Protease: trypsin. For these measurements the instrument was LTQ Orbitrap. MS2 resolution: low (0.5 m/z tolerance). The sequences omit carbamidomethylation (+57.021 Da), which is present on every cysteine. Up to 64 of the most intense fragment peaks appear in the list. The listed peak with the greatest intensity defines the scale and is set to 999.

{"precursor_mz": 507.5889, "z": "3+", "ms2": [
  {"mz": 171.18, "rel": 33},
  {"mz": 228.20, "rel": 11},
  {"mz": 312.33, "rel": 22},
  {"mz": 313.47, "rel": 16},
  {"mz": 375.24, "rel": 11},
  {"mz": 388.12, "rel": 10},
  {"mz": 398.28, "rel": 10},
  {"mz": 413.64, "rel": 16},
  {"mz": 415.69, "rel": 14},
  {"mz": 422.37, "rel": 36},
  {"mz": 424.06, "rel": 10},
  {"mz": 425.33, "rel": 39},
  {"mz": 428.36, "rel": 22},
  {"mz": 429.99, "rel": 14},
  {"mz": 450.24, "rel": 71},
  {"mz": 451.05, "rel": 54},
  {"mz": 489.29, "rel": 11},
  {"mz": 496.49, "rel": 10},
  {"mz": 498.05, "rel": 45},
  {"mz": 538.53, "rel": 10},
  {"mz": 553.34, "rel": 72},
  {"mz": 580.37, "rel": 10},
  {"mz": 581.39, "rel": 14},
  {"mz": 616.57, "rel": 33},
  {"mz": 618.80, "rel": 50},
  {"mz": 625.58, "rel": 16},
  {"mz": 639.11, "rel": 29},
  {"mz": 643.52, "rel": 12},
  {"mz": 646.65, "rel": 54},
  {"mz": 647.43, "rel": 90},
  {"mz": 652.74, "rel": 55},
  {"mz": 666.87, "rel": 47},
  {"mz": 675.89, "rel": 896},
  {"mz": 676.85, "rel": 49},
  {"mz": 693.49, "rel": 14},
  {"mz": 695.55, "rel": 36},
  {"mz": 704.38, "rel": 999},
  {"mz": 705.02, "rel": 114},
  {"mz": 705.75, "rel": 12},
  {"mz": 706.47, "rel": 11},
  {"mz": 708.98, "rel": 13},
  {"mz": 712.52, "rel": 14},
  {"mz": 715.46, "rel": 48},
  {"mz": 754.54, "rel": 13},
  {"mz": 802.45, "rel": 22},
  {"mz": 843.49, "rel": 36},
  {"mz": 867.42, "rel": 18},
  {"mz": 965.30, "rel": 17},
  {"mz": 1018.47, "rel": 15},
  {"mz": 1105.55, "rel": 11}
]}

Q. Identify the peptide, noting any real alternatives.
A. LGGGMSYTESLLHR, high

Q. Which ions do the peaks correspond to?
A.
171.18  b2
312.33  y2
425.33  y3
428.36  y7 2+
553.34  y9 2+
618.80  y10 2+
647.43  y11 2+
666.87  y12-H2O 2+
675.89  y12 2+
695.55  y13-H2O 2+
704.38  y13 2+